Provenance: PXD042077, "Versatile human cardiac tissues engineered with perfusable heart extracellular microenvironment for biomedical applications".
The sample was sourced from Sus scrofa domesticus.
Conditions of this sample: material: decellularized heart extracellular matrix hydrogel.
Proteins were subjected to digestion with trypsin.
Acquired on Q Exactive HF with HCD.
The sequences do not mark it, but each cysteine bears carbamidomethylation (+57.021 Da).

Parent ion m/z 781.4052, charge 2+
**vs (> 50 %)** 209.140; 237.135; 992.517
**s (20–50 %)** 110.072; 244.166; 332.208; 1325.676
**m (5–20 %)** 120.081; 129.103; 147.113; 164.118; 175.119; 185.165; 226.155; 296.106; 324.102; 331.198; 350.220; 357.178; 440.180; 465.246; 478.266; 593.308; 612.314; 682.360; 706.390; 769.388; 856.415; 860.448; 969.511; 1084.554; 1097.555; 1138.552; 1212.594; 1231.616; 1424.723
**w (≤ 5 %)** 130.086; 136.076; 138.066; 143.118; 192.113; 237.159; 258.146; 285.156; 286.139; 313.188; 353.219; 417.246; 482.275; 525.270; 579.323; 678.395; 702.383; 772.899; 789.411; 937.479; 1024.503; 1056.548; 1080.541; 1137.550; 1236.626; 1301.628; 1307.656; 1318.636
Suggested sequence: HVIDQLSSGFFSPK [secure]
Modified residues: none
Formula: C72H108N18O21
Calculated mass: 1560.7936 Da
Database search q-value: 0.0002
Neutral mass: 1560.796 Da
Residues whose order the peaks leave open: H1-V2
Labelled peaks: 110.072 -> immonium H; 120.081 -> immonium F; 129.103 -> y1-H2O; 130.086 -> y1-NH3; 147.113 -> y1; 209.140 -> a2; 226.155 -> y2-H2O; 237.135 -> b2; 244.166 -> y2; 313.188 -> y3-H2O; 331.198 -> y3; 332.208 -> b3-H2O; 350.220 -> b3; 357.178 -> internal-IDQ; 465.246 -> b4; 478.266 -> y4; 593.308 -> b5; 678.395 -> a6; 682.360 -> y6; 706.390 -> b6; 769.388 -> y7; 772.899 -> p-NH3^2; 856.415 -> y8; 937.479 -> b9; 969.511 -> y9; 1056.548 -> a10; 1080.541 -> y10-NH3; 1084.554 -> b10; 1097.555 -> y10; 1212.594 -> y11; 1231.616 -> b11; 1301.628 -> b12-NH3; 1307.656 -> y12-H2O; 1318.636 -> b12; 1325.676 -> y12